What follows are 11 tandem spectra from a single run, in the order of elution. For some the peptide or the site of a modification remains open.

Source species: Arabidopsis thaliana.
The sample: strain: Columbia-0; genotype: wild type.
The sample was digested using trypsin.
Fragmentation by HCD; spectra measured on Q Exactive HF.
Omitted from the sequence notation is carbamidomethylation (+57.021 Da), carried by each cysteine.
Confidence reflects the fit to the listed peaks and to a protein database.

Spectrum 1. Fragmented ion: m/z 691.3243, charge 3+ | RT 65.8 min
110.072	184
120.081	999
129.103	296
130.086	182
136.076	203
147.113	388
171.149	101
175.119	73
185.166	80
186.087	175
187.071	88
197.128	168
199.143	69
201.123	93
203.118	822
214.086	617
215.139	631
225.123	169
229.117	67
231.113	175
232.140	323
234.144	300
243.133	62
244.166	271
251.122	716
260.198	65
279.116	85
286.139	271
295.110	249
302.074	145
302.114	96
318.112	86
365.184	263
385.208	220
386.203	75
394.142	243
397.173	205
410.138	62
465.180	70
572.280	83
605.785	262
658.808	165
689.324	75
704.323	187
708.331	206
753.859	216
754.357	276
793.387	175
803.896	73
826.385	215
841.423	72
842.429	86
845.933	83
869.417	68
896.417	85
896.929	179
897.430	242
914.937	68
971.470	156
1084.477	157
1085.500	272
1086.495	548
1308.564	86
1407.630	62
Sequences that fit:
- FMDAVVVEDENTGKDCIK picked at isotope +2 [0.98]
Assigned peaks: Imm-F 120.081; y1-H2O 129.103; y1-NH3 130.086; y1 147.113; a2 251.122; y2 260.198; b2 279.116; int. DAV 286.139; int. MDA 318.112; int. DAVV 385.208; b3 394.142; b4 465.180; y12 2+ 704.323; y13 2+ 753.859; y13 2+ M+1 754.357; y16 2+ 896.417; y11 1308.564

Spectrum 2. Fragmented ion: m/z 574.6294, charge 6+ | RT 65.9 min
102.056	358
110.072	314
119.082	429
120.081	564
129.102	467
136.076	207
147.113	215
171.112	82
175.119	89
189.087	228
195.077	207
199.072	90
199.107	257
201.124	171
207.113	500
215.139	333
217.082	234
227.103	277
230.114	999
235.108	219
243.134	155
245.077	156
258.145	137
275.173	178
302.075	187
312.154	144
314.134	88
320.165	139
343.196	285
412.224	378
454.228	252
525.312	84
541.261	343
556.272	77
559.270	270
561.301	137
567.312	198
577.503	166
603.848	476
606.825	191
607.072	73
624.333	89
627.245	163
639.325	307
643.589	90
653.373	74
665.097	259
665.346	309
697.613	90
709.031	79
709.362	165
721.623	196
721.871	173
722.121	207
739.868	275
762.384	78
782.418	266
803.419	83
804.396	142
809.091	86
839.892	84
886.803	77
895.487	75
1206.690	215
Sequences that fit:
- TQISEPESFVAKHEEEEHKPTLLEQLHQK picked at isotope +1 [0.90]
Assigned peaks: Imm-E 102.056; Imm-H 110.072; Imm-F 120.081; y1-H2O 129.102; y1 147.113; b2 230.114; y2-NH3 258.145; y2 275.173; int. SEP 314.134; b3 343.196; y3 412.224; y4 525.312; b5-H2O 541.261; b5 559.270; y10 2+ 603.848; y5 653.373; y17 3+ 709.031; y17 3+ M+1 709.362; y6 782.418; y7 895.487; y10 1206.690

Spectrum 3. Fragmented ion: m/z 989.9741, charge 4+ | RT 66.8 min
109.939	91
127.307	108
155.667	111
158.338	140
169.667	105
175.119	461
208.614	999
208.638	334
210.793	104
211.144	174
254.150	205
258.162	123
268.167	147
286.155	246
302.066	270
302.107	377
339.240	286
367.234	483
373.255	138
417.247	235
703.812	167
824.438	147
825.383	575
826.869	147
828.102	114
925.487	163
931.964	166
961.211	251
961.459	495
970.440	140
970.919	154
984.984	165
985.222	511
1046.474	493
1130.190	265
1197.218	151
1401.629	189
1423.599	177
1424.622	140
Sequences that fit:
- IPGVTVTEVGYTHGISHNPSYEDVCTNTTNHAEVVR picked at isotope +3 [0.85]
- IPGVTVTEVGYTHGISHN(+0.98)PSYEDVCTNTTNHAEVVR picked at isotope +2 [0.05]
Deamidation and a 13C precursor both add about 1 Da.
Assigned peaks under the best match: y1 175.119; b2 211.144; int. PGV 254.150; b3 268.167; a4 339.240; b4 367.234; y3 373.255; y7 824.438; y8 925.487; b18 2+ 931.964; y18 2+ 1046.474

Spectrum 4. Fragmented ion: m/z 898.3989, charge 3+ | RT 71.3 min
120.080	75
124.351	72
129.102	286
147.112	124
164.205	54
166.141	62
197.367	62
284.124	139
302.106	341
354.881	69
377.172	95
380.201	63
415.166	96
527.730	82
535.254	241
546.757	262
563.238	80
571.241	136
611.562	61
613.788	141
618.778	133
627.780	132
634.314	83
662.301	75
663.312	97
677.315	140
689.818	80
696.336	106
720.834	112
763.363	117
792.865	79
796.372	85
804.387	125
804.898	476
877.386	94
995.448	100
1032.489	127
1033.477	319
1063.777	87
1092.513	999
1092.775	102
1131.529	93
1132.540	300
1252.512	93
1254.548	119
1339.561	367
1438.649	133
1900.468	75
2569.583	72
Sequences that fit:
- DSKGDDLHGESLVSCPTMEVMEQK picked at isotope +1 [0.90]
Assigned peaks: y1-H2O 129.102; y1 147.112; b10 2+ 527.730; y4 535.254; y9 2+ 546.757; b11 2+ 571.241; b12-H2O 2+ 618.778; b12 2+ 627.780; y5 634.314; b13 2+ 677.315; b14 2+ 720.834; y6 763.363; y7-NH3 877.386; y8 995.448; y9 1092.513; y10 1252.512; b12 1254.548; y11 1339.561; y12 1438.649

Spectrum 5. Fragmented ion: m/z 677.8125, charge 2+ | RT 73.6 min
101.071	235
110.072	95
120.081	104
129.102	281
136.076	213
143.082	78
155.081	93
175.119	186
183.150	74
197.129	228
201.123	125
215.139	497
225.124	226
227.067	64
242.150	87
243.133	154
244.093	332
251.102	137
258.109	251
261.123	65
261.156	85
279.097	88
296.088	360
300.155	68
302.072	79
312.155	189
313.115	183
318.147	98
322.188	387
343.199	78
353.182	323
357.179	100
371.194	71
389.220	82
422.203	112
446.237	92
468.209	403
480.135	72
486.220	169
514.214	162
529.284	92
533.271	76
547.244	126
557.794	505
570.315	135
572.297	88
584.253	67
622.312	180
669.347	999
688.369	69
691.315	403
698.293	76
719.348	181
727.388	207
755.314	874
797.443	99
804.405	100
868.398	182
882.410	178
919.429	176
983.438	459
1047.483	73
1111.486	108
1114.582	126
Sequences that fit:
- ELQDIGNM(+15.99)DFR picked at isotope +1 [0.99]
Assigned peaks: Imm-Q 101.071; Imm-F 120.081; y1 175.119; a2 215.139; b2-H2O 225.124; b2 243.133; y2 322.188; a3 343.199; b3-H2O 353.182; int. LQD 357.179; b3 371.194; b4-H2O 468.209; b4 486.220; y9-H2O 2+ 547.244; y4 584.253; y6-CH4SO 691.315; y5 698.293; y6 755.314; y7-CH4SO 804.405; y7 868.398; y8-CH4SO 919.429; y9-CH4SO 1047.483; y9 1111.486

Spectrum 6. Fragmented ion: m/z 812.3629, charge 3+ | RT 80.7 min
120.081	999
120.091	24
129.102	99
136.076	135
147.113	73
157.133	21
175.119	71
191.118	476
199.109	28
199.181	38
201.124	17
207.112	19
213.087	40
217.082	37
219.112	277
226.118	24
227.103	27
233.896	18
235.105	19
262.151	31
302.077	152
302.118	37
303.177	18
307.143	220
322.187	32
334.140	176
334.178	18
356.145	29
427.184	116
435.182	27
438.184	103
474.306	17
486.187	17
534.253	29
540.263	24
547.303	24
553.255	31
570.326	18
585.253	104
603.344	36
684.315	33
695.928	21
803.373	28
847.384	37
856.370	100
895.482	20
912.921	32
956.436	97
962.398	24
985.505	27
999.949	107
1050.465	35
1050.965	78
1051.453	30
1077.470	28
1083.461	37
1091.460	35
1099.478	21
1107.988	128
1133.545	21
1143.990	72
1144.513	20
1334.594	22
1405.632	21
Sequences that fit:
- FADTSSLGSYANKEDYVFMCK picked at isotope +2 [0.99]
Assigned peaks: Imm-F 120.081; y1-H2O 129.102; Imm-Y 136.076; y1 147.113; a2 191.118; int. SL 201.124; int. DT 217.082; b2 219.112; y2 307.143; b3 334.140; b4 435.182; y3 438.184; y4 585.253; y5 684.315; y6 847.384; y14 2+ 856.370; y15 2+ 912.921; y16 2+ 956.436; y7 962.398; y17 2+ 999.949; y18 2+ 1050.465; y18 2+ M+1 1050.965; y8 1091.460; y19-NH3 2+ 1099.478; y19 2+ 1107.988; b20 2+ 1143.990

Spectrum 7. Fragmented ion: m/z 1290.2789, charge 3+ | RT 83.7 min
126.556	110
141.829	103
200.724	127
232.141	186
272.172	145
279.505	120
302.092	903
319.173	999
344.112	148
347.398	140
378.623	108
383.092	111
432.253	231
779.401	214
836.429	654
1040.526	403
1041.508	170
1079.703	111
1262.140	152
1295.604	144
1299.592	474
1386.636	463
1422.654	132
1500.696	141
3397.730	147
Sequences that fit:
- APETQYQHPEIQADLVTSSGSQLSGSDGFGPSYISGR picked at isotope +2 [0.85]
Assigned peaks: y2 232.141; y3 319.173; y4 432.253; y7 779.401; y8 836.429; y10 1040.526; y13 1299.592; y14 1386.636; b12 1422.654

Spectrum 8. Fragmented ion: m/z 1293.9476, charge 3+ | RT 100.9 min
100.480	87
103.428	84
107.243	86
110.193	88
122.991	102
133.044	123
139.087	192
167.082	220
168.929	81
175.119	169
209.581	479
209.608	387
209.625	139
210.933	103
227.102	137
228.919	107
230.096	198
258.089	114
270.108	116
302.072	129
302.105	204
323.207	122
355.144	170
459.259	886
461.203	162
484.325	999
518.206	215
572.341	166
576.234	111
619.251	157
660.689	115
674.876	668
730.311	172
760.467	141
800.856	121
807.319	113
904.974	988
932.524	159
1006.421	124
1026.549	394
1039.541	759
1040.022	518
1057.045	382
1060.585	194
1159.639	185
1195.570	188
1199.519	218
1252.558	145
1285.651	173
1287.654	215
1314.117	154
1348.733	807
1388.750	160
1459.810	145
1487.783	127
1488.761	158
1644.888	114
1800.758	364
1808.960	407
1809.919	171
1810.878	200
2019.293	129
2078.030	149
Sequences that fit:
- CPPYTGMAQFVSNFAEPGDPEYAPPKPEVELPSQK picked at isotope +2 [0.85]
Assigned peaks: a1 133.044; int. EP 227.102; a2 230.096; b2 258.089; int. PGD 270.108; int. PPK 323.207; b3 355.144; y4 459.259; int. PEYA 461.203; b4 518.206; y5 572.341; b5 619.251; y12 2+ 674.876; b7 807.319; y16 2+ 904.974; b9 1006.421; y9 1026.549; y19 2+ 1039.541; b11 1252.558; y12 1348.733; b16 1800.758; y16 1808.960; y33 2+ 1810.878; y19 2078.030

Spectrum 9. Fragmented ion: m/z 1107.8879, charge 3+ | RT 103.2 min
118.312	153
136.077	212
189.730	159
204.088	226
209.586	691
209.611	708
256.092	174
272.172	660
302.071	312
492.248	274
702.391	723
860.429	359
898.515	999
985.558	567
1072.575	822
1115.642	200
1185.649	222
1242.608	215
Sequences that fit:
- AQQGEVAM(+15.99)EANLTEPGYSLELSSPVPIGYPR picked at isotope +2 [0.50]
Assigned peaks: Imm-Y 136.077; y3-NH3 2+ 209.611; y2 272.172; y4 492.248; y6 702.391; y8 898.515; y9 985.558; y10 1072.575; y11 1185.649

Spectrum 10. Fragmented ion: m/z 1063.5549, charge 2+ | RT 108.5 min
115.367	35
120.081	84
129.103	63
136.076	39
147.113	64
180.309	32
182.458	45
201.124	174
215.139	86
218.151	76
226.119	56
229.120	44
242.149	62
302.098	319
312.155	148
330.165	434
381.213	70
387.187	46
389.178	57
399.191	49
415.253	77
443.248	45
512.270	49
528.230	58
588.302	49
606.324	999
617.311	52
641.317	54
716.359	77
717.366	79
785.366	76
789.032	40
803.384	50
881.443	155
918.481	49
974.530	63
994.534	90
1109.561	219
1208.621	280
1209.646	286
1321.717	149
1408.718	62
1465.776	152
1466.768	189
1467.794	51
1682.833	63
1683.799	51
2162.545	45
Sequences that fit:
- LTDLSEGSIVDLFQPQYAK picked at isotope +2 [0.99]
Assigned peaks: Imm-F 120.081; y1-H2O 129.103; Imm-Y 136.076; y1 147.113; y2-NH3 201.124; b2 215.139; y2 218.151; int. QP 226.119; int. DL 229.120; b3-H2O 312.155; b3 330.165; y3 381.213; int. LSEG 387.187; a4 415.253; b4 443.248; b5-H2O 512.270; y5 606.324; b6-H2O 641.317; y6-NH3 717.366; b8-H2O 785.366; b8 803.384; y7 881.443; y8 994.534; y9 1109.561; y10 1208.621; y11 1321.717; y13 1465.776; y13 M+1 1466.768

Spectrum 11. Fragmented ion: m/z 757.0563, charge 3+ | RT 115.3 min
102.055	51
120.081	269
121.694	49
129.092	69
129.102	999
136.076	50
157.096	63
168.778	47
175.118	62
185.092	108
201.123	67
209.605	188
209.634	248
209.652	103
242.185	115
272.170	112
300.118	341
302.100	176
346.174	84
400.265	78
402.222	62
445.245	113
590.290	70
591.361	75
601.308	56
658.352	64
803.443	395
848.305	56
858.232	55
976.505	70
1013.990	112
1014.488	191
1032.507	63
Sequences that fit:
- LKDDIYEVIFQM(+15.99)VEEKPR picked at isotope +1 [0.90]
Assigned peaks: Imm-E 102.055; Imm-F 120.081; Imm-Y 136.076; y1 175.118; b2 242.185; y2 272.170; y3 400.265; y9 2+ 590.290; y5 658.352; b8 976.505; y16 2+ 1013.990; y8-H2O 1014.488; y8 1032.507